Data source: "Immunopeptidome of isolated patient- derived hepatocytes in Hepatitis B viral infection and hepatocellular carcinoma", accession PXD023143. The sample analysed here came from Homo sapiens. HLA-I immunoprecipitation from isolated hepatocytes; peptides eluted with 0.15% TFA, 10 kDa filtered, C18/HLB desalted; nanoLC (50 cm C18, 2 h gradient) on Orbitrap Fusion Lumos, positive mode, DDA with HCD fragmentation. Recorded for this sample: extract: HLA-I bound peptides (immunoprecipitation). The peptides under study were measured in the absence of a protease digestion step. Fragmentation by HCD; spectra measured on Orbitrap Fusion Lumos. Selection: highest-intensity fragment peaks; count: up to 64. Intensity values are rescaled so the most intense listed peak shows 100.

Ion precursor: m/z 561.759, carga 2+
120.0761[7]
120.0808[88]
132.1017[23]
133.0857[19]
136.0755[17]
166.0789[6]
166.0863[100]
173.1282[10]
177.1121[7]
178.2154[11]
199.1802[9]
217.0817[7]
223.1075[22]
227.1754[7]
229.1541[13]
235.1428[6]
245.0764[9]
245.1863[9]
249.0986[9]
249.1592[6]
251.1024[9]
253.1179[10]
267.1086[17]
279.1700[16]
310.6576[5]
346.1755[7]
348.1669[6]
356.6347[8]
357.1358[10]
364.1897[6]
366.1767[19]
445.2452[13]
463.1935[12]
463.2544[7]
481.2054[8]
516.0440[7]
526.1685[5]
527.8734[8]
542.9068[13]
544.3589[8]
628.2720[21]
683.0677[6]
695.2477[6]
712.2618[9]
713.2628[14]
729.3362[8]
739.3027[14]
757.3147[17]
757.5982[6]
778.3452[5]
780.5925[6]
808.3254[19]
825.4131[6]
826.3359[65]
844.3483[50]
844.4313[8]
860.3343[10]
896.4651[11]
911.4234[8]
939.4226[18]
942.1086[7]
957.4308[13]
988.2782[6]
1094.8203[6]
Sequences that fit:
#1 EHVDFESLF	99%
Calculated mass: 1121.5029 Da; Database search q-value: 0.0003; Protein match: DENN domain-containing protein 2A (DENND2A, Q9ULE3); Location: 739-747; Species: Homo sapiens; Observed mass: 1121.503 Da
Identified fragments: 166.0863 [y1], 279.1700 [y2], 267.1086 [b2], 366.1767 [b3], 481.2054 [b4], 628.2720 [b5], 757.3147 [b6], 844.3483 [b7], 957.4308 [b8], 249.0986 [b2-H2O], 348.1669 [b3-H2O], 463.1935 [b4-H2O], 739.3027 [b6-H2O], 826.3359 [b7-H2O], 939.4226 [b8-H2O], 217.0817 [int. ES], 120.0808 [imm. F]